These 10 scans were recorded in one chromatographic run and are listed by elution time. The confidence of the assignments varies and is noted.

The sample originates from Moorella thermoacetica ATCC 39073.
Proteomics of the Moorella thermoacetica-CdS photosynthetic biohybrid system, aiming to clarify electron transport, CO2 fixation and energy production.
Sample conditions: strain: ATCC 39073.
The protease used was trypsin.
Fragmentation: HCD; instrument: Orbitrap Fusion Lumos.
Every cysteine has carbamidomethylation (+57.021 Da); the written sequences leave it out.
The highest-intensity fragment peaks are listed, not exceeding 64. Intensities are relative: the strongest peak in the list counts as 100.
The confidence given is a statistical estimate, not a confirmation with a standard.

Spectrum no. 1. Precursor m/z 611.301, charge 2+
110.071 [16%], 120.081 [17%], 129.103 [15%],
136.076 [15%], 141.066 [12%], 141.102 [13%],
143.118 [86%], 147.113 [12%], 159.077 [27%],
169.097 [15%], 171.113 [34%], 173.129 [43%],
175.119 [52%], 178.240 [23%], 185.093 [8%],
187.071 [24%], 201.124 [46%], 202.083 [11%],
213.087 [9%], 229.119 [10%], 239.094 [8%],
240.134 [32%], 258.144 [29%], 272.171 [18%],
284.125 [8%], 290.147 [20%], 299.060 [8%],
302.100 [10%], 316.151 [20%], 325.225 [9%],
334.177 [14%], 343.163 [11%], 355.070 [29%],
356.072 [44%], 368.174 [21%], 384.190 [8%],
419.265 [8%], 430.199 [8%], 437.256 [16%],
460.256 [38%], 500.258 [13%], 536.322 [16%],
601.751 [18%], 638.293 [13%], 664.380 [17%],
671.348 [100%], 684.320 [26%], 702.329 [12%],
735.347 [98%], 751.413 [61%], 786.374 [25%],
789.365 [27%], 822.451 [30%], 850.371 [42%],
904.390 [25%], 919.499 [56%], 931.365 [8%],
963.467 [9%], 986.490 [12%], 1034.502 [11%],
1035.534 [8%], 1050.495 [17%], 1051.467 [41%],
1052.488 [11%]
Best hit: GISIDPSTM[Oxidation]GAR as its M+1 isotope
ID confidence: confident, 99%
Elemental formula: C49H85N15O19S | Monoisotopic mass: 1219.5867 Da | Intensity explained: 38% | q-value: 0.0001 | Order not shown by the fragments: G1-I2, S7-A11
Annotation: 175.119: y1 +R, 638.293: y6, 735.347: y7 +P, 368.174: y7²⁺, 850.371: y8 +D, 963.467: y9 +I, 1050.495: y10 +S, 171.113: b2 +GI, 258.144: b3 +S, 671.348: y7-CH4SO, 786.374: y8-CH4SO, 986.490: y10-CH4SO, 240.134: b3-H2O, 143.118: a2, 316.151: int(SID)

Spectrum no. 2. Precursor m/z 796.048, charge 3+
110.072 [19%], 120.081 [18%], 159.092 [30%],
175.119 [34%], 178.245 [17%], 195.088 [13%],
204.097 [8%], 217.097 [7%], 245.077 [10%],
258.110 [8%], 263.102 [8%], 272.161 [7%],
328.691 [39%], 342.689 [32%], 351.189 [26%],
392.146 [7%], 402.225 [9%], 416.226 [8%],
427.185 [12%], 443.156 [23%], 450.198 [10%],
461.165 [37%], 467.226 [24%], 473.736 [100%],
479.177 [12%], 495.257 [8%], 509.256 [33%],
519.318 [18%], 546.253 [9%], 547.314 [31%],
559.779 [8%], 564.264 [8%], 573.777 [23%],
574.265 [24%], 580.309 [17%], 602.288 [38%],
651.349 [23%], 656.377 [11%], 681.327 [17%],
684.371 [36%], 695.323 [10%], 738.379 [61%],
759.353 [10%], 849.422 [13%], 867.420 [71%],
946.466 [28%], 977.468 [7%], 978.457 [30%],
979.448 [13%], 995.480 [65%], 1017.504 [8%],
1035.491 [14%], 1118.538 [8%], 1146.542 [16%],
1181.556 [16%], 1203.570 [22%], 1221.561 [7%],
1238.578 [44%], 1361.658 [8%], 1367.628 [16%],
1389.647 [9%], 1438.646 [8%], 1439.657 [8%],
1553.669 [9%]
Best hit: GHRPVHFDAEGWQESAIYER as its M+2 isotope
ID confidence: confident, 99%
Elemental formula: C106H150N32O32 | Monoisotopic mass: 2383.1094 Da | Intensity explained: 75% | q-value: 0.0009 | Order not shown by the fragments: G1-H2, P4-V5, Y18-E19
Annotation: 175.119: y1 +R, 467.226: y3 +YE, 580.309: y4 +I, 651.349: y5 +A, 738.379: y6 +S, 867.420: y7 +E, 995.480: y8 +Q, 1181.556: y9 +W, 1238.578: y10 +G, 1367.628: y11 +E, 195.088: b2 +GH, 351.189: b3 +R, 547.314: b5 +PV, 684.371: b6 +H, 342.689: b6²⁺, 416.226: b7²⁺ +F, 946.466: b8 +D, 473.736: b8²⁺, 1017.504: b9 +A, 509.256: b9²⁺, 1146.542: b10 +E, 573.777: b10²⁺, 1203.570: b11 +G, 602.288: b11²⁺, 1389.647: b12 +W, 695.323: b12²⁺, 759.353: b13²⁺ +Q, 450.198: y3-NH3, 977.468: y8-H2O, 978.457: y8-NH3, 1221.561: y10-NH3, 519.318: a5, 656.377: a6, 1361.658: a12, 258.110: int(QE), 263.102: int(FD), 272.161: int(SAI), 110.072: imm H, 120.081: imm F, 159.092: imm W

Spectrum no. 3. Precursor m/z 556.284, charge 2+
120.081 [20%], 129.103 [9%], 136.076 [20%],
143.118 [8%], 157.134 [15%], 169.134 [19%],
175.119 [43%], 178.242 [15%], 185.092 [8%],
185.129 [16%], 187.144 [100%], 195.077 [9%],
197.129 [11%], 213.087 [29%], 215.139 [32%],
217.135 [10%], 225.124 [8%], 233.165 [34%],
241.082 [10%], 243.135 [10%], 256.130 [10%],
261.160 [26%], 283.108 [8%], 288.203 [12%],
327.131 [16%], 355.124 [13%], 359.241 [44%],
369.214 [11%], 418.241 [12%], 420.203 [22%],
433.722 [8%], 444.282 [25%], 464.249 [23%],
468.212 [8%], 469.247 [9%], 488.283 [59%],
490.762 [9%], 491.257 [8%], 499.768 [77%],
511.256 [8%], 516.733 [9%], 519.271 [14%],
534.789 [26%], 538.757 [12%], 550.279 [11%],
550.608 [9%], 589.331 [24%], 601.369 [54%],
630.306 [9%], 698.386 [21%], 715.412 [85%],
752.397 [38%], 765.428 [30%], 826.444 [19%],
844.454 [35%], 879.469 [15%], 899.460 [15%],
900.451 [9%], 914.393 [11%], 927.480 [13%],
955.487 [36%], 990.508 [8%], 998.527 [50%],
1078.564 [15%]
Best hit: NPFYAELTR as its M+1 isotope
ID confidence: leaning, 80%
Annotation: 175.119: y1 +R, 589.331: y5, 752.397: y6 +Y, 899.460: y7 +F, 195.077: b2-NH3, 120.081: imm F, 136.076: imm Y

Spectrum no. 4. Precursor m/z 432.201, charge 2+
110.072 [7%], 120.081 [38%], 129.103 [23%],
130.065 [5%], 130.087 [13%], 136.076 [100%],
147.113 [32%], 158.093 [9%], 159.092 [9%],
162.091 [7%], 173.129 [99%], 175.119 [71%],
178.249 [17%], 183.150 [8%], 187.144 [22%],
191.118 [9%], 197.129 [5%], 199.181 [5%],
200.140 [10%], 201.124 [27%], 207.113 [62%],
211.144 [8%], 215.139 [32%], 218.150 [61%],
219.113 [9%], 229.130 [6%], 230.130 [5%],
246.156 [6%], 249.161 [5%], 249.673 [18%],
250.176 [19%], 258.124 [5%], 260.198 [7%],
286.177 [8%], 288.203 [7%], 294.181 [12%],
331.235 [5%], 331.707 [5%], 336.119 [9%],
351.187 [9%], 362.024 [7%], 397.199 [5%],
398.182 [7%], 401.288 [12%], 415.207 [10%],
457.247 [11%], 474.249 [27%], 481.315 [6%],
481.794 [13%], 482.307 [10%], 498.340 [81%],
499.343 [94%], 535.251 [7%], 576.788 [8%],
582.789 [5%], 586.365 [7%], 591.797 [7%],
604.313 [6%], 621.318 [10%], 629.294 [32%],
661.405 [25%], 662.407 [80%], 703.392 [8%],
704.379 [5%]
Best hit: SFGDYFK
ID confidence: tentative, 50%
Annotation: 147.113: y1 +K, 294.181: y2 +F, 457.247: y3 +Y, 629.294: y5 +GD, 129.103: y1-H2O, 130.087: y1-NH3, 207.113: a2, 336.119: int(GDY), 120.081: imm F, 136.076: imm Y

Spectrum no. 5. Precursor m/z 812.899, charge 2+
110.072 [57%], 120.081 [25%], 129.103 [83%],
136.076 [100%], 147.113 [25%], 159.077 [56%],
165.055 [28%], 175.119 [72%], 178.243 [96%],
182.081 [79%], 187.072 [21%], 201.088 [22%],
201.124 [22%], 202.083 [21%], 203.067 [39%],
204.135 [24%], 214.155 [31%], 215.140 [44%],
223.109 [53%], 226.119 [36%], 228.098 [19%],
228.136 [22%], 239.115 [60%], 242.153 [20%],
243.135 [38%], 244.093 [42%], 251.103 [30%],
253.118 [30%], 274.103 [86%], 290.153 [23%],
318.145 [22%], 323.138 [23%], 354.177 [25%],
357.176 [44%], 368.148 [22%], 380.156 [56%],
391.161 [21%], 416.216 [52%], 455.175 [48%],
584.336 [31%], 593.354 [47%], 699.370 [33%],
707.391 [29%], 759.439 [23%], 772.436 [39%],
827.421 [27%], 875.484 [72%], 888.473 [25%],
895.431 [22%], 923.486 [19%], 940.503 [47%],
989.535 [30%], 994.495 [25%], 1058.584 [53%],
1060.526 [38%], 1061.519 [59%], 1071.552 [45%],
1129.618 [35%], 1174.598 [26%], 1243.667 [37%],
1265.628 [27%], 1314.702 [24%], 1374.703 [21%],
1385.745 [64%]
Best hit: SYAELCQGLEAGIGR as its M+1 isotope
ID confidence: doubtful, 30%
Competing matches: SYAELCQALEAGVGR as its M+1 isotope (doubtful, 5%)
More than one peptide fits the precursor and some of the fragments.
Annotation for the first candidate: 175.119: y1 +R, 772.436: y8, 1060.526: y10 +CQ, 251.103: b2 +SY, 223.109: a2, 136.076: imm Y

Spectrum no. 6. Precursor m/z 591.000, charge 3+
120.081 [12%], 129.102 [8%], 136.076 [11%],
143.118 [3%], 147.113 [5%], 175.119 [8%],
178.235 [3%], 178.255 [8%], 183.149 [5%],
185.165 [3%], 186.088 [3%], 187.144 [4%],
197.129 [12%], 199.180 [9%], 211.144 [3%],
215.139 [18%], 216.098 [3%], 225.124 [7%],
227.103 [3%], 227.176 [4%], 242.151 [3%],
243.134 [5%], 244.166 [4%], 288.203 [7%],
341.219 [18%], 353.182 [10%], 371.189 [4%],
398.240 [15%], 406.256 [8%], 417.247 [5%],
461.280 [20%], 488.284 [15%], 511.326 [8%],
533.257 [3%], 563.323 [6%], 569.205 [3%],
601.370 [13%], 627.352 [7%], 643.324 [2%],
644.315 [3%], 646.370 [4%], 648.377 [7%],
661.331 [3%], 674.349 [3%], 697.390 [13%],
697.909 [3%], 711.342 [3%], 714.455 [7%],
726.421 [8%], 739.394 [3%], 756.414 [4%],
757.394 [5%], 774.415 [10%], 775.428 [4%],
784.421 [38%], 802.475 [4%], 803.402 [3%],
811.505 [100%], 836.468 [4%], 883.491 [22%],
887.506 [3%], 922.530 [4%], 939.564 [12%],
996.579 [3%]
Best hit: ILSQGQFLVSGEIGPPK as its M+1 isotope
ID confidence: confident, 99%
Elemental formula: C81H132N20O24 | Monoisotopic mass: 1768.9723 Da | Intensity explained: 35% | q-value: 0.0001 | Order not shown by the fragments: S3-Q6, G11-E12
Annotation: 147.113: y1 +K, 244.166: y2 +P, 341.219: y3 +P, 398.240: y4 +G, 511.326: y5 +I, 697.390: y7 +GE, 784.421: y8 +S, 883.491: y9 +V, 996.579: y10 +L, 227.176: b2 +IL, 627.352: b6, 774.415: b7 +F, 887.506: b8 +L, 129.102: y1-H2O, 563.323: y11-H2O²⁺, 756.414: b7-H2O, 757.394: b7-NH3, 199.180: a2, 120.081: imm F

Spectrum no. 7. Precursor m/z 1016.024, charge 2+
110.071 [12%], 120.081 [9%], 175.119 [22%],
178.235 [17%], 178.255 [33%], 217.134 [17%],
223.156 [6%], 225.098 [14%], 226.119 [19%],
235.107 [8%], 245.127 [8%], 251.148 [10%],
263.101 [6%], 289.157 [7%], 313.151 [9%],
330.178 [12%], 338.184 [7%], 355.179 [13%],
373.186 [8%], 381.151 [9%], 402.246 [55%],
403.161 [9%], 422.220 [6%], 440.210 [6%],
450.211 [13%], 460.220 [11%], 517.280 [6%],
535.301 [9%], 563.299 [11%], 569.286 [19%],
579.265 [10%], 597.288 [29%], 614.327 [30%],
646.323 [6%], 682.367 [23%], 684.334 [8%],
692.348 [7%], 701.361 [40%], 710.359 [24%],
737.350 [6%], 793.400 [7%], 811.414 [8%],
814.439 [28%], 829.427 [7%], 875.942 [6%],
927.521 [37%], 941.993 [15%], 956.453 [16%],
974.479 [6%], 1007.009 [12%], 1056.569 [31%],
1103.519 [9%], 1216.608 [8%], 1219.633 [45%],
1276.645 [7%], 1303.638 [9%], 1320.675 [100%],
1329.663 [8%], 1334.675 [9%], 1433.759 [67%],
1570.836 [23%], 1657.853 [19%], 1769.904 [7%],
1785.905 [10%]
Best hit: FPQSHLTYELLSPDLNR as its M+1 isotope
ID confidence: confident, 99%
Elemental formula: C92H140N24O28 | Monoisotopic mass: 2029.0269 Da | Intensity explained: 85% | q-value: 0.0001 | Order not shown by the fragments: none
Annotation: 175.119: y1 +R, 289.157: y2 +N, 402.246: y3 +L, 517.280: y4 +D, 614.327: y5 +P, 701.361: y6 +S, 814.439: y7 +L, 927.521: y8 +L, 1056.569: y9 +E, 1219.633: y10 +Y, 1320.675: y11 +T, 1433.759: y12 +L, 1570.836: y13 +H, 1657.853: y14 +S, 829.427: y14²⁺, 1785.905: y15 +Q, 941.993: y16²⁺ +P, 245.127: b2 +FP, 373.186: b3 +Q, 460.220: b4 +S, 597.288: b5 +H, 710.359: b6 +L, 811.414: b7 +T, 974.479: b8 +Y, 1103.519: b9 +E, 1216.608: b10 +L, 1329.663: b11 +L, 684.334: y6-NH3, 1303.638: y11-NH3, 355.179: b3-H2O, 579.265: b5-H2O, 692.348: b6-H2O, 793.400: b7-H2O, 956.453: b8-H2O, 217.134: a2, 569.286: a5, 682.367: a6, 1007.009: parent-NH3²⁺, 223.156: int(HL-CO), 225.098: int(SH), 226.119: int(PQ), 251.148: int(HL), 313.151: int(PQS), 338.184: int(SHL), 440.210: int(PDLN), 450.211: int(PQSH), 110.071: imm H, 120.081: imm F

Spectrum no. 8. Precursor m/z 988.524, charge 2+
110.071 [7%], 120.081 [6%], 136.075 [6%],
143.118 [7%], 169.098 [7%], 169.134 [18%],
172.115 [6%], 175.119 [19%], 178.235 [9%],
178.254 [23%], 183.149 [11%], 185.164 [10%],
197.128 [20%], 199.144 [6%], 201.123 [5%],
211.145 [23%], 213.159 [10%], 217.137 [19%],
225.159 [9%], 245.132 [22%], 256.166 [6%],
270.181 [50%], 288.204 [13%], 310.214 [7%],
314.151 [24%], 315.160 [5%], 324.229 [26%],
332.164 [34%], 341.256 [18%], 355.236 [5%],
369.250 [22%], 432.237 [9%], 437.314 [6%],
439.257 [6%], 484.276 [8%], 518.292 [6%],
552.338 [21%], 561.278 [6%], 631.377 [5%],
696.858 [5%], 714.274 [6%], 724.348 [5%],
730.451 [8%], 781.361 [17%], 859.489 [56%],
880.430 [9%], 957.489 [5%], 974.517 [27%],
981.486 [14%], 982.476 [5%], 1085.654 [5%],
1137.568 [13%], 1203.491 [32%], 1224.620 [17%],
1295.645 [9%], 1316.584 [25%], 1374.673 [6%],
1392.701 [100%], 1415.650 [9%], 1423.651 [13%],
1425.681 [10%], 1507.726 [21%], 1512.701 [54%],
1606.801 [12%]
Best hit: VGIVVDPASYDEVLTELR as its M+1 isotope
ID confidence: confident, 99%
Elemental formula: C88H143N21O30 | Monoisotopic mass: 1974.0310 Da | Intensity explained: 44% | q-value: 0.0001 | Order not shown by the fragments: V1-I3, T15-E16
Annotation: 175.119: y1 +R, 288.204: y2 +L, 518.292: y4 +TE, 631.377: y5 +L, 730.451: y6 +V, 859.489: y7 +E, 974.517: y8 +D, 1137.568: y9 +Y, 1224.620: y10 +S, 1295.645: y11 +A, 1392.701: y12 +P, 696.858: y12²⁺, 1507.726: y13 +D, 1606.801: y14 +V, 270.181: b3 +VGI, 369.250: b4 +V, 957.489: y8-NH3, 341.256: a4, 169.098: int(PA), 185.164: int(IV-CO), 199.144: int(VV), 213.159: int(IV), 136.075: imm Y

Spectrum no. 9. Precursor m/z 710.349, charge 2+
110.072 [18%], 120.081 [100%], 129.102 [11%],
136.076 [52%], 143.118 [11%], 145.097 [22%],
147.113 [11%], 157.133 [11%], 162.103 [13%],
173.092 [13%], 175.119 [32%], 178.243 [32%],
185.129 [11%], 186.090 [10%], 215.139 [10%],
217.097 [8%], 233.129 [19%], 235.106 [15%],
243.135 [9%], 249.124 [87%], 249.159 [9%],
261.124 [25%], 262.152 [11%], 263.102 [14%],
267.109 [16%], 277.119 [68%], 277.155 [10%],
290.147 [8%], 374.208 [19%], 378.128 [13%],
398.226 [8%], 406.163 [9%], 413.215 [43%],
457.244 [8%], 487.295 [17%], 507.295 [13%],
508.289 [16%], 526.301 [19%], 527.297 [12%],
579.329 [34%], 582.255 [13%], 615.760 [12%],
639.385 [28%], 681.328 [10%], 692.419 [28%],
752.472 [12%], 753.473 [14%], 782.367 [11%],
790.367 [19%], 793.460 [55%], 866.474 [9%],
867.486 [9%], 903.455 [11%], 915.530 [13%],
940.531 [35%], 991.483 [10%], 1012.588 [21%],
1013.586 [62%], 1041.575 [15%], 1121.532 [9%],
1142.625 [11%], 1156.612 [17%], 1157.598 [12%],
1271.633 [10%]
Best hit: FDDTFTLAFVSR as its M+1 isotope
ID confidence: fairly confident, 90%
Elemental formula: C66H95N15O20 | Monoisotopic mass: 1417.6878 Da | Intensity explained: 30% | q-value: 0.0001 | Order not shown by the fragments: F9-V10
Annotation: 175.119: y1 +R, 262.152: y2 +S, 508.289: y4 +FV, 579.329: y5 +A, 692.419: y6 +L, 793.460: y7 +T, 940.531: y8 +F, 1041.575: y9 +T, 1156.612: y10 +D, 1271.633: y11 +D, 263.102: b2 +FD, 378.128: b3 +D, 235.106: a2, 120.081: imm F

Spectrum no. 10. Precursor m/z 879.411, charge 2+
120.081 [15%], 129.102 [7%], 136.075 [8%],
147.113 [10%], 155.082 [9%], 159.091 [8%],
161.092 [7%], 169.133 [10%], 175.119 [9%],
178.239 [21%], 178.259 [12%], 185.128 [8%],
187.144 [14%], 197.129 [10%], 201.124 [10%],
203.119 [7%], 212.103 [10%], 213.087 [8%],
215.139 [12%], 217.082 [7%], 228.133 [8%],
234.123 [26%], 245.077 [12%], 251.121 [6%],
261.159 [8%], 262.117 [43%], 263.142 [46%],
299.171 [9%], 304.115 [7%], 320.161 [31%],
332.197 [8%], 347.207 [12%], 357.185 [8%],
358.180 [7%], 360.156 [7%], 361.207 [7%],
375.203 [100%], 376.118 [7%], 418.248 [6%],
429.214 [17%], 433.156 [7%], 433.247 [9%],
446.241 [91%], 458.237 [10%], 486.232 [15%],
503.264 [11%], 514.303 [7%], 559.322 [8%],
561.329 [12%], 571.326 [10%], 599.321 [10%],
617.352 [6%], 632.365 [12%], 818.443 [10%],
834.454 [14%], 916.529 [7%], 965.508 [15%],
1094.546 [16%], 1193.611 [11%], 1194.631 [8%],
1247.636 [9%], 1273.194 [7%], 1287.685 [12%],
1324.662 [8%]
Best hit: TSDEMVEFWASLVDK as its M+1 isotope
ID confidence: confident, 99%
Elemental formula: C78H117N17O27S | Monoisotopic mass: 1755.8026 Da | Intensity explained: 17% | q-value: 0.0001 | Order not shown by the fragments: T1-D3, S11-L12, V13-D14
Annotation: 147.113: y1 +K, 361.207: y3 +VD, 561.329: y5 +SL, 632.365: y6 +A, 818.443: y7 +W, 965.508: y8 +F, 1094.546: y9 +E, 1193.611: y10 +V, 1324.662: y11 +M, 304.115: b3 +TSD, 433.156: b4 +E, 129.102: y1-H2O, 161.092: a2, 120.081: imm F, 159.091: imm W